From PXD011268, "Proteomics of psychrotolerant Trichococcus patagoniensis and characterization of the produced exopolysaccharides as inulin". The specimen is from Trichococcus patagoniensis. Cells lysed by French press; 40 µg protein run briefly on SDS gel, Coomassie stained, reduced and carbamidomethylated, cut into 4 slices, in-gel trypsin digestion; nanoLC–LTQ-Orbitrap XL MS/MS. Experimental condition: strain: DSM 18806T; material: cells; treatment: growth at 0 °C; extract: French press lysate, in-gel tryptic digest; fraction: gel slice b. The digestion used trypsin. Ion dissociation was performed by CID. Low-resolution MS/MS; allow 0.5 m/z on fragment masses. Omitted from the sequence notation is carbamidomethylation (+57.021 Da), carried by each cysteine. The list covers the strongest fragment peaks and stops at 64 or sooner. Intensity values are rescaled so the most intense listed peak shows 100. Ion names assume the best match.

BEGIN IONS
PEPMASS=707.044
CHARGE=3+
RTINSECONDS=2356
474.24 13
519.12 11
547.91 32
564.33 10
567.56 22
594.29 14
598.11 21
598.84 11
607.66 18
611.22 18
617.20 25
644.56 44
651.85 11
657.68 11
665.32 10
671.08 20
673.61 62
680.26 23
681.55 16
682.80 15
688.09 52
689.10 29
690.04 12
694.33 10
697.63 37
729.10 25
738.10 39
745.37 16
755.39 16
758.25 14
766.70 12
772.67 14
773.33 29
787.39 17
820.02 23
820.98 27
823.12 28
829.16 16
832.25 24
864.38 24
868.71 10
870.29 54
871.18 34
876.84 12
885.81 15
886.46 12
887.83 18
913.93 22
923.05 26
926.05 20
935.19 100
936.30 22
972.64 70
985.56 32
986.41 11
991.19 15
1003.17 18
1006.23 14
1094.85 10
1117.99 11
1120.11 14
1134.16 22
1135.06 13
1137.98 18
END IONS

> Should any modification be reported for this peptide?
Modifications to report: none.

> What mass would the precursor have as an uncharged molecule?
Using (m/z − 1.00728) × 3, the mass is 2118.110 Da.

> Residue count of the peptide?
The peptide is 19 residues long.

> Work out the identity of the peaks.
y4 at 474.24 | y6 +GL at 644.56 | y7 +E at 773.33 | y8 +L at 886.46 | y9 +V at 985.56 | b11++ at 617.20 | b12++ +L at 673.61 | b13++ +E at 738.10 | y7-H2O at 755.39 | y9 M+1 at 986.41

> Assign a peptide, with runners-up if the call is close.
1) AKEYDASQIQVLEGLEAVR (99%)